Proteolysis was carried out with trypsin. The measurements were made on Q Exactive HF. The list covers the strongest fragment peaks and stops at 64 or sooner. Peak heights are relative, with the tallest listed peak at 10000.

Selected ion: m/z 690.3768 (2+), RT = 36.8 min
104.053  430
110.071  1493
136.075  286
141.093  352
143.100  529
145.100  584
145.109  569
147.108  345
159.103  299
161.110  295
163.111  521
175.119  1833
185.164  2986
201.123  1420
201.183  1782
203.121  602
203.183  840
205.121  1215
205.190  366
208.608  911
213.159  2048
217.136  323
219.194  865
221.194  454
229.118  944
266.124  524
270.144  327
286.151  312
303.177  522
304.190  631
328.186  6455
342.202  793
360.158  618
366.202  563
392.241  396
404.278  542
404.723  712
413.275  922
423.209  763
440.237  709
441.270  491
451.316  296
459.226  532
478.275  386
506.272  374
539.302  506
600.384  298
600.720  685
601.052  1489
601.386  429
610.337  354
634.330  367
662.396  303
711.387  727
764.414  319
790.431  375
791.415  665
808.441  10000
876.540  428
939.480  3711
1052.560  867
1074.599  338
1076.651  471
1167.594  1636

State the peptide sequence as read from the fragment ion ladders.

Since the precursor at m/z 690.3768 has charge 2+, its neutral mass is 1378.739 Da.

y ions read from the C-terminal end; the starting point is water plus a proton (19.018):
y1 175.119: +156.101 = R
y2 303.177: +128.058 = Q
y3 440.237: +137.060 = H
y4 539.302: +99.065 = V
y5 610.337: +71.035 = A
y6 711.387: +101.050 = T
y7 808.441: +97.054 = P
y8 939.480: +131.039 = M
y9 1052.560: +113.080 = L/I
y10 1167.594: +115.034 = D
Final y -> MH+: 212.15 = a gap, perhaps L/I + V

The b series is read from the N-terminus and starts from a proton (1.007):
b2 213.159: +212.152 = a gap, perhaps L/I + V
b3 328.186: +115.027 = D
b4 441.270: +113.084 = L/I

Sequence with mass gaps: <gap 212.152>DLMPTAVHQR. Leu and Ile weigh the same, so both are written L.

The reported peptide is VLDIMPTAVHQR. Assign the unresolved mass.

VL accounts for the 212.152 gap (calc. 212.152).
Whole peptide: calculated 1378.739 Da, measured 1378.739.

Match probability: 99%
Identified fragments:
immonium M 104.053
immonium H 110.071
y1 175.119
a2 185.164
LD-CO internal 201.123
b2 213.159
LD internal 229.118
HQ internal 266.124
PTA internal 270.144
y2-NH3 286.151
y2 303.177
b3 328.186
LDI internal 342.202
DIM internal 360.158
y7++ 404.723
a4 413.275
y3-NH3 423.209
y3 440.237
b4 441.270
PTAVH internal 506.272
y4 539.302
y5 610.337
PTAVHQ internal 634.330
y6 711.387
y7-H2O 790.431
y7-NH3 791.415
y7 808.441
y8 939.480
y9 1052.560
y10 1167.594